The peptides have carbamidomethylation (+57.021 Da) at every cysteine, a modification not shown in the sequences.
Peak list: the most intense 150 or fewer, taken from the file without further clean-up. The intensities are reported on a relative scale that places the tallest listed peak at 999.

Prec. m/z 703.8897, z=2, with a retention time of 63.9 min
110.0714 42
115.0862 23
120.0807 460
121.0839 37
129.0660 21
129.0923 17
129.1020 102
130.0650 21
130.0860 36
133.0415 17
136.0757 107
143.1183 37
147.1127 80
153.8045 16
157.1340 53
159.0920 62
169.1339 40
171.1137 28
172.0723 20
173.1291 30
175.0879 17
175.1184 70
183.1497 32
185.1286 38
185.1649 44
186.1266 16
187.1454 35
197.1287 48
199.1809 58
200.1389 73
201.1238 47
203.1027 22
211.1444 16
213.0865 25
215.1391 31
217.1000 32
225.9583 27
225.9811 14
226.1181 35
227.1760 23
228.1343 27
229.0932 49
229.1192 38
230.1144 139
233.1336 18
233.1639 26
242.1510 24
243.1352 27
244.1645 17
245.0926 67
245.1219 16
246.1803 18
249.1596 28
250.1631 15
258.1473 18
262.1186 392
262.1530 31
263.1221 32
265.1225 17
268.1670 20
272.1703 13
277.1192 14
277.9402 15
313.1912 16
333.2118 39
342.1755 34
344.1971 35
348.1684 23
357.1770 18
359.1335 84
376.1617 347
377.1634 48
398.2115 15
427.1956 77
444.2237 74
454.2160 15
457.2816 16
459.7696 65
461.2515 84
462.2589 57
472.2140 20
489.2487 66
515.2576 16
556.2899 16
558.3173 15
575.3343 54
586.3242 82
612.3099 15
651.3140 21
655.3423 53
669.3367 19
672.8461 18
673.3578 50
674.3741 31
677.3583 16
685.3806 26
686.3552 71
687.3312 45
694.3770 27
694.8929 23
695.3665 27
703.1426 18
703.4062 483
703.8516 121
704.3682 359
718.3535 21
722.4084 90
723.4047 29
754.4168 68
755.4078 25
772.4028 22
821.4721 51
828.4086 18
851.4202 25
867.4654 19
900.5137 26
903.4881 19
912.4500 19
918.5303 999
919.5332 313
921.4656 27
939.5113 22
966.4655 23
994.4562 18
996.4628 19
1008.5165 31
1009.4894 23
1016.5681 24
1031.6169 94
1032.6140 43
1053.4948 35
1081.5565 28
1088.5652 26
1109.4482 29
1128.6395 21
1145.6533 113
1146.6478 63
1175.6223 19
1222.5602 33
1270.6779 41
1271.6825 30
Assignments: 147.1127 -> y1, 246.1803 -> y2, 333.2118 -> y3, 575.3343 -> y5, 722.4084 -> y6, 821.4721 -> y7, 918.5303 -> y8, 459.7696 -> y8²⁺, 1031.6169 -> y9, 1145.6533 -> y10, 262.1186 -> b2, 376.1617 -> b3, 489.2487 -> b4, 129.1020 -> y1-H2O, 130.0860 -> y1-NH3, 558.3173 -> y5-NH3, 900.5137 -> y8-H2O, 1128.6395 -> y10-NH3, 245.0926 -> b2-NH3, 359.1335 -> b3-NH3, 472.2140 -> b4-NH3, 348.1684 -> a3, 461.2515 -> a4, 694.8929 -> precursor-H2O²⁺, 695.3665 -> precursor-NH3²⁺, 169.1339 -> int. PV-CO, 183.1497 -> int. LP-CO, 197.1287 -> int. PV, 200.1389 -> int. NL-CO, 211.1444 -> int. LP, 215.1391 -> int. LE-CO, 228.1343 -> int. NL, 229.0932 -> int. NN, 243.1352 -> int. LE, 342.1755 -> int. NNL, 344.1971 -> int. PVF, 457.2816 -> int. LPVF, 586.3242 -> int. PVFLE, 673.3578 -> int. PVFLES, 120.0807 -> immonium F, 121.0839 -> immonium F+i, 263.1221 -> b2+i, 377.1634 -> b3+i, 919.5332 -> y8+i, 1032.6140 -> y9+i, 1146.6478 -> y10+i
Peptide candidates:
  FNNLPVFLESVK (near certain)
Modified residues: none | Calculated monoisotopic mass: 1405.7606 Da | Precursor mass error: +3.1 ppm | Bond coverage: 9 of 11 | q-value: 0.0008 | Precursor neutral mass: 1405.765 Da | Peptide ends: one end was not made by the enzyme | Residues the ladder does not order: F1-N2, L8-E9

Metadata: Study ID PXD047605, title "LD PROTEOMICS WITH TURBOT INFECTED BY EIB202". Species of origin: Scophthalmus maximus. Recorded for this sample: material: liver lipid droplets; time: 48 hours post-injection; treatment: PBS injection (control). Digest: trypsin. Data were collected with HCD fragmentation on Q Exactive HF.